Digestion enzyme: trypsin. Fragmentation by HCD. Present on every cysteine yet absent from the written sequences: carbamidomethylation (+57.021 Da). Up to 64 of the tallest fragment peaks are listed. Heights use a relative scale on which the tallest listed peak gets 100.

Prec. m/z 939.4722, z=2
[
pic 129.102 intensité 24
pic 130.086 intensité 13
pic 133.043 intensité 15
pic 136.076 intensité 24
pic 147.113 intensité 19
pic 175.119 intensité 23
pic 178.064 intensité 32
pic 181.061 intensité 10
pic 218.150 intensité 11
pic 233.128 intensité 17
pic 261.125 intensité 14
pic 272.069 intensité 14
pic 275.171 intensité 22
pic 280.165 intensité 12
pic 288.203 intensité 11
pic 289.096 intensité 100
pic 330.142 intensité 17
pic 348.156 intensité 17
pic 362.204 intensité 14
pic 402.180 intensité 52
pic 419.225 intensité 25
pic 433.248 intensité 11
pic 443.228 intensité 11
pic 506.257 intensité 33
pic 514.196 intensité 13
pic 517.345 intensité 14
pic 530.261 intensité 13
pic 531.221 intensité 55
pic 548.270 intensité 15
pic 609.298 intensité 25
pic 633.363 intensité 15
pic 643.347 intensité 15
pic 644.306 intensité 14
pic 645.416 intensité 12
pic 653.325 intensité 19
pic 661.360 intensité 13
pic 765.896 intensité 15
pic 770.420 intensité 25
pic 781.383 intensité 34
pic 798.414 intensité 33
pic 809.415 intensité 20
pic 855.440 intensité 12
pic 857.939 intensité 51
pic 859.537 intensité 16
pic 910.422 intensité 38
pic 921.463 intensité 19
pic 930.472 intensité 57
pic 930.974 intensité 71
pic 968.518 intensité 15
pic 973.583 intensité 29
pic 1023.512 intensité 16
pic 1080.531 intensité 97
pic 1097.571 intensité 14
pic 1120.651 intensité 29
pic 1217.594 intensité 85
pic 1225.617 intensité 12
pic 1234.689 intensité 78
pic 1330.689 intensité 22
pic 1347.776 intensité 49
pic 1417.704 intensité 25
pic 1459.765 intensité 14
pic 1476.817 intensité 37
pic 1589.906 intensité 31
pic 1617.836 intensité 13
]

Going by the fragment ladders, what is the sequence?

The precursor, m/z 939.4722 with charge state 2+, has neutral mass 1876.930 Da.

y series read C-terminus first; origin at water plus a proton (19.018):
y1 147.113: +128.095 = K
y2 218.150: +71.037 = A
y3 275.171: +57.021 = G
y4 362.204: +87.033 = S
y5 419.225: +57.021 = G
y6 506.257: +87.032 = S
y7 653.325: +147.068 = F
y 781.383: +128.058 = a gap that could be Q, or A + G
y 910.422: +129.039 = E
y 1023.512: +113.090 = L/I
y 1080.531: +57.019 = G
y 1217.594: +137.063 = H
y 1330.689: +113.095 = L/I
y 1417.704: +87.015 = S
y 1617.836: +200.132 = a gap that could be L/I + S, or T + V
Difference between MH+ and the last y ion: 260.10 = a gap that could be E + M, or L/I + M(+15.99), or P + Y

b series read N-terminus first; origin at a proton (1.007):
b2 261.125: +260.118 = a gap that could be L/I + M(+15.99), or P + Y
b3 348.156: +87.031 = S
b5 548.270: +200.114 = a gap that could be L/I + S, or T + V
b6 661.360: +113.090 = L/I
b7 798.414: +137.054 = H
b8 855.440: +57.026 = G
b9 968.518: +113.078 = L/I
b10 1097.571: +129.053 = E
b 1225.617: +128.046 = a gap that could be Q, or A + G

b 348.156 plus y 1417.704 differs from the neutral mass plus two protons by 113.08 = L/I

Reading, N- to C-terminus: {260.118}SLSLHGLE{128.046}FSGSGAK (unresolved stretches are given as masses). I and L are not distinguished.

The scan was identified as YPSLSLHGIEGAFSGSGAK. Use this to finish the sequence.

260.118: YP, 260.116 by calculation
128.046: GA, 128.059 by calculation
Calculated mass 1876.932 Da; observed 1876.930 Da.

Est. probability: 99%
Annotated peaks:
- 129.102: y1-18
- 130.086: y1-17
- 136.076: immonium Y
- 147.113: y1
- 218.150: y2
- 233.128: a2
- 261.125: b2
- 275.171: y3
- 330.142: b3-18
- 348.156: b3
- 362.204: y4
- 419.225: y5
- 443.228: b4-18
- 506.257: y6
- 530.261: b5-18
- 548.270: b5
- 609.298: y13(2+)
- 633.363: a6
- 643.347: b6-18
- 653.325: y7
- 661.360: b6
- 765.896: y16(2+)
- 770.420: a7
- 781.383: y9
- 798.414: b7
- 809.415: y17(2+)
- 855.440: b8
- 857.939: y18(2+)
- 910.422: y10
- 930.472: p-18(2+)
- 930.974: p-18(2+)+i
- 968.518: b9
- 1023.512: y11
- 1080.531: y12
- 1097.571: b10
- 1217.594: y13
- 1225.617: b12
- 1330.689: y14
- 1417.704: y15
- 1617.836: y17